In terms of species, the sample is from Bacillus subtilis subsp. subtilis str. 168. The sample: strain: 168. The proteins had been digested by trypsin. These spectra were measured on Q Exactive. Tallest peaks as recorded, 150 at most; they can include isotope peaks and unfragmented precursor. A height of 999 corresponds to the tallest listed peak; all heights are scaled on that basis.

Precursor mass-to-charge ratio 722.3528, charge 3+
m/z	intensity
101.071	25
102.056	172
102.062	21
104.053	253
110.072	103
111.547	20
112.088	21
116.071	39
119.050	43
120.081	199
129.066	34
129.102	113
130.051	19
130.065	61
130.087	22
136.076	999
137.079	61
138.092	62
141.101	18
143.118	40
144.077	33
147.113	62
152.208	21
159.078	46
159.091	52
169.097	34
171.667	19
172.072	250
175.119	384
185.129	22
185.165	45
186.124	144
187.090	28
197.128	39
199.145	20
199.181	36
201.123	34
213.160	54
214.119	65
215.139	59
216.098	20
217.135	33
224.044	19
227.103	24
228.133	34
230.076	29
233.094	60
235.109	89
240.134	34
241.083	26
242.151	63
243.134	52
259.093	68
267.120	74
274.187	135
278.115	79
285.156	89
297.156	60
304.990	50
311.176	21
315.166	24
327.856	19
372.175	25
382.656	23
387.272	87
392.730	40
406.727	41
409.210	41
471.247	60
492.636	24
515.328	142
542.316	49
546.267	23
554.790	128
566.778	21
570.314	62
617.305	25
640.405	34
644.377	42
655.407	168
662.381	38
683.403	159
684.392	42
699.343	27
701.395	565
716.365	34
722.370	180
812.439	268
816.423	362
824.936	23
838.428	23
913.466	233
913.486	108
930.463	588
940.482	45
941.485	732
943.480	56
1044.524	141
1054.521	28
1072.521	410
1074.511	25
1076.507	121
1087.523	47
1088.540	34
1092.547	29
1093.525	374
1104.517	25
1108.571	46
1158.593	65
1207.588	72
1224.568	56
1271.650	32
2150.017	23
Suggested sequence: GLRGWLEEMYNDGEQLVR (0.99)
Molecular formula: C94H145N27O30S
Calculated mass: 2164.0371 Da
Cleavages seen: 14 of 17
Taxon: Bacillus subtilis
Residues the ladder does not order: L2-W5
Annotation: immonium Q = 101.071, immonium E = 102.056, immonium M = 104.053, immonium R-NH3 = 112.088, immonium Y = 136.076, immonium Y 13C = 137.079, a2 = 143.118, immonium W = 159.091, y1 = 175.119, int LV-CO = 185.165, int LV = 213.160, int LE-CO = 215.139, int ND = 230.076, int EE-H2O = 241.083, int QL = 242.151, int LE = 243.134, int EE = 259.093, y2 = 274.187, int YN = 278.115, int LEE = 372.175, y3 = 387.272, b7++ = 406.727, b8++ = 471.247, y4 = 515.328, a5 = 542.316, b5 = 570.314, y5 = 644.377, a6 = 655.407, b6 = 683.403, y6 = 701.395, b7 = 812.439, y7 = 816.423, a8 = 913.486, y8 = 930.463, b8 = 941.485, a9 = 1044.524, y17++ = 1054.521, b9 = 1072.521, y9-NH3 = 1076.507, y9 = 1093.525, y10 = 1224.568